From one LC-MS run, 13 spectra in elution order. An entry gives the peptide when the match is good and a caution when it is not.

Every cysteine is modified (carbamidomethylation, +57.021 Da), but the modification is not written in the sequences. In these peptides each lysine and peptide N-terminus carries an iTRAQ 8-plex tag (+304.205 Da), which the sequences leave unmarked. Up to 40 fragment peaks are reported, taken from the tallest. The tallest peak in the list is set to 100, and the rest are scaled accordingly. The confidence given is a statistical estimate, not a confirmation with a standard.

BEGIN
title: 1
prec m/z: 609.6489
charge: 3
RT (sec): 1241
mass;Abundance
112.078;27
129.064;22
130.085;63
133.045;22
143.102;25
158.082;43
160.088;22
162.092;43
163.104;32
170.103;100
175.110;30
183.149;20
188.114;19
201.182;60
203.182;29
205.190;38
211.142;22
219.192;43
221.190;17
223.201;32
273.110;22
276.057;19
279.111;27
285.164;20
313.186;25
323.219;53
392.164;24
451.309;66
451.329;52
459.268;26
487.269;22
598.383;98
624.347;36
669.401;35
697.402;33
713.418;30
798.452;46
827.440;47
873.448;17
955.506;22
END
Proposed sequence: none found

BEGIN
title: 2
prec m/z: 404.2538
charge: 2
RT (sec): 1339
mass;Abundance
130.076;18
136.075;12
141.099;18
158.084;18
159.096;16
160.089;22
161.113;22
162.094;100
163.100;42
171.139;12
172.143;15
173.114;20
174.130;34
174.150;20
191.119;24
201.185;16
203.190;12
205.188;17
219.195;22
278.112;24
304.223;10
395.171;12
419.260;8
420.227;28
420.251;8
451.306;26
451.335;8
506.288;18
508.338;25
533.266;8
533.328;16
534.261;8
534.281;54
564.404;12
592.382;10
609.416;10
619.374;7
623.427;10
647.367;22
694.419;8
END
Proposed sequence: unidentified

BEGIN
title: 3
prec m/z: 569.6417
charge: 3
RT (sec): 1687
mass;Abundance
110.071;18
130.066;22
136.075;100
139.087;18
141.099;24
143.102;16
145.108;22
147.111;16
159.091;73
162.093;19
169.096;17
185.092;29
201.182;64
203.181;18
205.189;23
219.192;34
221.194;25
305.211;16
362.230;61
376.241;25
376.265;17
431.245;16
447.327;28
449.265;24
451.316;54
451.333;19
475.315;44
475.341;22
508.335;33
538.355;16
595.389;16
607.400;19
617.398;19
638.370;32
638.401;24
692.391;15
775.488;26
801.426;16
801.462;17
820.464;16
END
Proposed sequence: GIYWCQGSK, probability 55%; or something unlisted, probability 45%
Labelled peaks:
| m/z | ion |
|---|---|
| 136.08 | imm. Y |
| 159.09 | imm. W |
| 305.21 | cleaved tag |
| 362.23 | b1 |
| 447.33 | a2 |
| 451.32 | y1 |
| 475.32 | b2 |
| 538.36 | y2 |
| 638.37 | b3 |

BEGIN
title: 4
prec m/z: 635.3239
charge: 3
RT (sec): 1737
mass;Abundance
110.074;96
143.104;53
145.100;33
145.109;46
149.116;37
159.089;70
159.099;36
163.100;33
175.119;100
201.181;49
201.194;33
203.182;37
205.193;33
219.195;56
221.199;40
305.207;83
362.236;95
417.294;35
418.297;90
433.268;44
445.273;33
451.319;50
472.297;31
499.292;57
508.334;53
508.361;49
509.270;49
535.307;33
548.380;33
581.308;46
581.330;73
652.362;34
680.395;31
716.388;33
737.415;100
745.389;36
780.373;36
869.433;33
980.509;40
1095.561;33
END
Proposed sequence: not identified

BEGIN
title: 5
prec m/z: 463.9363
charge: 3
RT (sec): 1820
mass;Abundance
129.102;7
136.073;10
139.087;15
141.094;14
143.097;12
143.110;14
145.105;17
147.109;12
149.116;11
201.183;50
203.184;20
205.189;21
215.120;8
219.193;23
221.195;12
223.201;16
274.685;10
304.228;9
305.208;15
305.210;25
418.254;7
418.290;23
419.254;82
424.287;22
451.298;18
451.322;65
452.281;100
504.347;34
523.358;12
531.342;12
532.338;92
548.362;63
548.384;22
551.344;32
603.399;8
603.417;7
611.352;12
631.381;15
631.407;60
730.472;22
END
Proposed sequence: no peptide assigned

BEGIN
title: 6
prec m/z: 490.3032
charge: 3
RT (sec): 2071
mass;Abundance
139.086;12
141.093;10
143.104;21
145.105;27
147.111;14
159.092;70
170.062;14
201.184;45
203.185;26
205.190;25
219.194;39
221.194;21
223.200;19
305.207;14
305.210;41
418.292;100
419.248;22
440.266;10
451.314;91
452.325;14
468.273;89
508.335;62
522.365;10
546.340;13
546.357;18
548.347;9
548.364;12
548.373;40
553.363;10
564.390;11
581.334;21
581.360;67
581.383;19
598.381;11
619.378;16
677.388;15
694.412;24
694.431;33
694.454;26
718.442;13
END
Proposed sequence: LPFLWGK, probability 35%; or something unlisted, probability 65%
Labelled peaks:
| m/z | ion |
|---|---|
| 159.09 | imm. W |
| 305.21 | cleaved tag |
| 418.29 | b1 |
| 451.31 | y1 |
| 508.34 | y2 |
| 677.39 | y3-NH3 |
| 694.41 | y3 |

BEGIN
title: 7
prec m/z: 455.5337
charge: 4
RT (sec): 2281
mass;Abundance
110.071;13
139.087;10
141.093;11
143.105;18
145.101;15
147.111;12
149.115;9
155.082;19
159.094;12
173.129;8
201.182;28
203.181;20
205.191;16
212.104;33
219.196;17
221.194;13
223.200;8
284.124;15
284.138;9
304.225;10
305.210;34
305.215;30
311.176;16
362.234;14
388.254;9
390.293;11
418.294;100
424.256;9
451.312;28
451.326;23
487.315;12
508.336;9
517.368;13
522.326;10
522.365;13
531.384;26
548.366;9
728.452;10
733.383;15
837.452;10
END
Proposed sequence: LSNGKYPK, probability 45%; or something unlisted, probability 55%
Labelled peaks:
| m/z | ion |
|---|---|
| 305.22 | cleaved tag |
| 418.29 | b1 |
| 451.31 | y1 |
| 487.32 | b2-H2O |
| 548.37 | y2 |

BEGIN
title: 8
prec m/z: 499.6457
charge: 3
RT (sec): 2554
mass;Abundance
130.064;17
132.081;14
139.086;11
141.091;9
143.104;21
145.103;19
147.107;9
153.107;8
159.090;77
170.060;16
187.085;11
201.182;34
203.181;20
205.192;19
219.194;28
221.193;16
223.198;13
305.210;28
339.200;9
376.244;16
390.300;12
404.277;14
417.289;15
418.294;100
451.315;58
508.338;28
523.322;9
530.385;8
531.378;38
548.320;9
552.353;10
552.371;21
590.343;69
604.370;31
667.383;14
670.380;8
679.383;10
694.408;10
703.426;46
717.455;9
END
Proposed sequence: LLWIDTK, probability 80%; or something unlisted, probability 20%
Labelled peaks:
| m/z | ion |
|---|---|
| 159.09 | imm. W |
| 305.21 | cleaved tag |
| 390.30 | a1 |
| 418.29 | b1 |
| 451.32 | y1 |
| 531.38 | b2 |
| 667.38 | y3 |
| 717.46 | b3 |

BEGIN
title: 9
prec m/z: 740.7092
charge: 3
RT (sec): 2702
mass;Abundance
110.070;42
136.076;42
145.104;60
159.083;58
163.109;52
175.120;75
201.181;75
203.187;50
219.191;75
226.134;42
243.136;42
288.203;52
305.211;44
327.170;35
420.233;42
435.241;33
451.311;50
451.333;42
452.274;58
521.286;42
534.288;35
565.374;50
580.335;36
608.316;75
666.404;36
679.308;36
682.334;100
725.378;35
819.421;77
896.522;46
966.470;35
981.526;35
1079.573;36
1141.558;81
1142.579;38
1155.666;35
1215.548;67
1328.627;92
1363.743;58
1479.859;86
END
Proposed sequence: TDSPNFLCSVLPSHWR, probability 95%
Mods: only the fixed ones; Mass error: -1.9 ppm
Labelled peaks:
| m/z | ion |
|---|---|
| 110.07 | imm. H |
| 175.12 | y1 |
| 305.21 | cleaved tag |
| 521.29 | b2 |
| 580.34 | a3 |
| 608.32 | b3 |
| 682.33 | y5 |
| 819.42 | b5 |
| 966.47 | b6 |
| 981.53 | y8 |
| 1079.57 | b7 |
| 1141.56 | y9 |

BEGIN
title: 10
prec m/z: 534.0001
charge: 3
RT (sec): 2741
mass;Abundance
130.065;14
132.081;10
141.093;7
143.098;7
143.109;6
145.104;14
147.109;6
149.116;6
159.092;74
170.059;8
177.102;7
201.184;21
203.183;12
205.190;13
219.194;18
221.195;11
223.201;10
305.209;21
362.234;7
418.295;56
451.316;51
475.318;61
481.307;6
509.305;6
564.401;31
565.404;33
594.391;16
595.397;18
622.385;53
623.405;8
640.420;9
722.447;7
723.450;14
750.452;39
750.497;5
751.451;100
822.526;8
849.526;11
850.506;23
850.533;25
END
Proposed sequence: LGFQVWLK picked at isotope +1, probability 90%
Mods: only the fixed ones
Labelled peaks:
| m/z | ion |
|---|---|
| 159.09 | imm. W |
| 418.30 | b1 |
| 451.32 | y1 |
| 475.32 | b2 |
| 564.40 | y2 |
| 565.40 | y2 isotope |
| 594.39 | a3 |
| 595.40 | a3 isotope |
| 622.39 | b3 |
| 722.45 | a4 |
| 723.45 | a4 isotope |
| 750.45 | b4 |
| 751.45 | b4 isotope |

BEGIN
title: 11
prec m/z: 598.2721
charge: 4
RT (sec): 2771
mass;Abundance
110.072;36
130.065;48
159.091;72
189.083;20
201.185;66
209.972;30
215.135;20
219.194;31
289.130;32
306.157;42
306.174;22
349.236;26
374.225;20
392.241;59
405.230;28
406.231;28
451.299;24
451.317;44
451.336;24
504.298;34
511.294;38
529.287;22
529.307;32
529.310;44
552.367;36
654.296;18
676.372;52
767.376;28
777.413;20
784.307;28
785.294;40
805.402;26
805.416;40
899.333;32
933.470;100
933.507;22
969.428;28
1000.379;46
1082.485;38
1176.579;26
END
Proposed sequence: unidentified

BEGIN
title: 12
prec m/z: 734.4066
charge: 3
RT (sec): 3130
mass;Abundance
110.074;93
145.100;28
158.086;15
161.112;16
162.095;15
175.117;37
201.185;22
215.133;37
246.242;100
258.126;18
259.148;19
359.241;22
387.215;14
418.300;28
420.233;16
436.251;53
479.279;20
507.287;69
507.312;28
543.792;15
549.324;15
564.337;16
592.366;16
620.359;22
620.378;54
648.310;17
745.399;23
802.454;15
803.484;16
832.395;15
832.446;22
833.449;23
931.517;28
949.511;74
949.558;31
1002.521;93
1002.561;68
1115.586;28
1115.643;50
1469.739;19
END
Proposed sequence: MAIISEHLGLSWAELAR, probability 98%
Mods: only the fixed ones; Mass error: -0.1 ppm
Labelled peaks:
| m/z | ion |
|---|---|
| 110.07 | imm. H |
| 175.12 | y1 |
| 359.24 | y3 |
| 436.25 | b1 |
| 507.29 | b2 |
| 543.79 | b7++ |
| 592.37 | a3 |
| 620.38 | b3 |
| 745.40 | y6 |
| 832.45 | y7 |
| 833.45 | y7 isotope |
| 931.52 | b6-H2O |
| 949.51 | b6 |
| 1002.52 | y9 |

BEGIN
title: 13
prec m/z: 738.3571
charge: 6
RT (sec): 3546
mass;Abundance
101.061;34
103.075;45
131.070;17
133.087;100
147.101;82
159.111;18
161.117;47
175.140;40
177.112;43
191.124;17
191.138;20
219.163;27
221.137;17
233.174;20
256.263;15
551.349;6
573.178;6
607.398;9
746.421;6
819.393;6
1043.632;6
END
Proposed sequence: no peptide assigned

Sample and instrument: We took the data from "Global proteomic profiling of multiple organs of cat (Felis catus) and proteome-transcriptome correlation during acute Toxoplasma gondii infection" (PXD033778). Sample: Felis catus. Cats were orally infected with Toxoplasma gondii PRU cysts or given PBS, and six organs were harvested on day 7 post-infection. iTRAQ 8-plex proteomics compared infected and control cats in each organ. Experimental condition: time: 7 days post-infection. Digestion: trypsin. The peptides were measured on TripleTOF 5600.